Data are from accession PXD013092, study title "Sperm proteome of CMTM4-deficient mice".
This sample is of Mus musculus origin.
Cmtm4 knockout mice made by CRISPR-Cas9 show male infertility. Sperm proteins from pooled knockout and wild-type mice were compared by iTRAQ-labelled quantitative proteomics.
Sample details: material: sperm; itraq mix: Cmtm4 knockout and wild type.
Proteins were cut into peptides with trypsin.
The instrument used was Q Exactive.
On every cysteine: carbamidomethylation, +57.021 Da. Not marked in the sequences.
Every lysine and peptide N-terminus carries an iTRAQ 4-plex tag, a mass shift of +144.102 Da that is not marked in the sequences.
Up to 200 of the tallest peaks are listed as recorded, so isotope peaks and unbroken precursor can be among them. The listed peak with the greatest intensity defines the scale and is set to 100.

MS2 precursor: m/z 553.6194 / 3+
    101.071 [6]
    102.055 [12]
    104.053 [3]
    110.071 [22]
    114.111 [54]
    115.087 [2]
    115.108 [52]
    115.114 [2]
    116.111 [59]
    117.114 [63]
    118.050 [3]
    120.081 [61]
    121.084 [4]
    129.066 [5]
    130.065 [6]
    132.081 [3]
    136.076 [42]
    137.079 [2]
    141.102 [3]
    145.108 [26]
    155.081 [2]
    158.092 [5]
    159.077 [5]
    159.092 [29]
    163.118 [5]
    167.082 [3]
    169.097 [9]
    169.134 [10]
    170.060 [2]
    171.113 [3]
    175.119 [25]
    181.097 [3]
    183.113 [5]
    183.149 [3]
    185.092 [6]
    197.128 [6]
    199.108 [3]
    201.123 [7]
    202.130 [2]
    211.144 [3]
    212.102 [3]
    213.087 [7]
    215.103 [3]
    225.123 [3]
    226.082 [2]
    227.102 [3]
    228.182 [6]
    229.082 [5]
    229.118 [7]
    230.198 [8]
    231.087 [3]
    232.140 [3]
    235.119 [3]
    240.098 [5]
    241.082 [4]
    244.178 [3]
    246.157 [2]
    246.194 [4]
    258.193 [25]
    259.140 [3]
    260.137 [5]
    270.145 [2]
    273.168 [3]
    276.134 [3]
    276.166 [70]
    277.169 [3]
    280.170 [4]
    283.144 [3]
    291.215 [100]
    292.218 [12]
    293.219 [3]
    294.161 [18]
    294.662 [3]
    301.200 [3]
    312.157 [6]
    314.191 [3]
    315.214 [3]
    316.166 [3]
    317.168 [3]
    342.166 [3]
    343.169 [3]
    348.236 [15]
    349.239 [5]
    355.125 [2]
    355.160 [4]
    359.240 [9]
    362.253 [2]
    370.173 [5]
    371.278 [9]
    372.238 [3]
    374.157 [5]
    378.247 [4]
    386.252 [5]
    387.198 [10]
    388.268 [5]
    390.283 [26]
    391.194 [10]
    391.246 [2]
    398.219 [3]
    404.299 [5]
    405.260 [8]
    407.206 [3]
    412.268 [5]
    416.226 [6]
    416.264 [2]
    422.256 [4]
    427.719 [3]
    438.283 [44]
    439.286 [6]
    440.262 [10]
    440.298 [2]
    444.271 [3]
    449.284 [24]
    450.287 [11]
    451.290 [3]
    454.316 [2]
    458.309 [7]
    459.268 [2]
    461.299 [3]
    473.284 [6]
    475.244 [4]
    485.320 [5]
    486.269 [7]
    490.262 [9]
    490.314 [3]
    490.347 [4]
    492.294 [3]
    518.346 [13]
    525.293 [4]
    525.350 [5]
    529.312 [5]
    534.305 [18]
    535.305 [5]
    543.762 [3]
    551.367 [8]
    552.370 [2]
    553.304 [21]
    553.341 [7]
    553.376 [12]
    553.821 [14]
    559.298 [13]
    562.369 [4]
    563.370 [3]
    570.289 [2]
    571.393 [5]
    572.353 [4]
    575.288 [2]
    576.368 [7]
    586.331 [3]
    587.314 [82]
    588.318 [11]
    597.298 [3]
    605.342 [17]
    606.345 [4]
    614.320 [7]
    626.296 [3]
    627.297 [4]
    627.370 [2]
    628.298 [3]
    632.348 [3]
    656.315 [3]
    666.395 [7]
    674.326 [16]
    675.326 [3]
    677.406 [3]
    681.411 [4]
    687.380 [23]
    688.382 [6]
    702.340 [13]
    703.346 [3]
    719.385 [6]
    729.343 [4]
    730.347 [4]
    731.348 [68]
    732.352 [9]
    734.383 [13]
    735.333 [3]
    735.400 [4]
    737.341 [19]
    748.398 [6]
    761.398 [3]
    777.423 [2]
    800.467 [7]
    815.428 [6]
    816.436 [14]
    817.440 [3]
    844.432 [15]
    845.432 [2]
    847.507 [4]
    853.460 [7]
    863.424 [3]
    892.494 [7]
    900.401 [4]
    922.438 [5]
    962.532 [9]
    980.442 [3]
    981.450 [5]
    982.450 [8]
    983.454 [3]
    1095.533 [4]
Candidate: LWDDGIIDPVDTR
Estimated probability: 0.99
Alternatives: none
Modified residues: only the fixed ones; Error: -4.2 ppm; Bonds covered: 12 of 12; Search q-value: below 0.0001
Interpreted peaks: tag reporter (114.11), tag reporter (115.11), tag reporter (115.11), tag reporter (116.11), tag reporter (117.11), intact tag (145.11), y1-NH3 (158.09), imm. W (159.09), y1 (175.12), a1 (230.20), b1 (258.19), y2-NH3 (259.14), y2 (276.17), y2 M+1 (277.17), y5++ (294.16), y5++ M+1 (294.66), internal DPV (312.16), y3 (391.19), b2 (444.27), y4 (490.26), b3 (559.30), y5-NH3 (570.29), y5 (587.31), y5 M+1 (588.32), b4-H2O (656.32), b4 (674.33), b4 M+1 (675.33), y6 (702.34), y6 M+1 (703.35), b5 (731.35), b5 M+1 (732.35), y7 (815.43), a6 (816.44), a6 M+1 (817.44), b6 (844.43), b6 M+1 (845.43)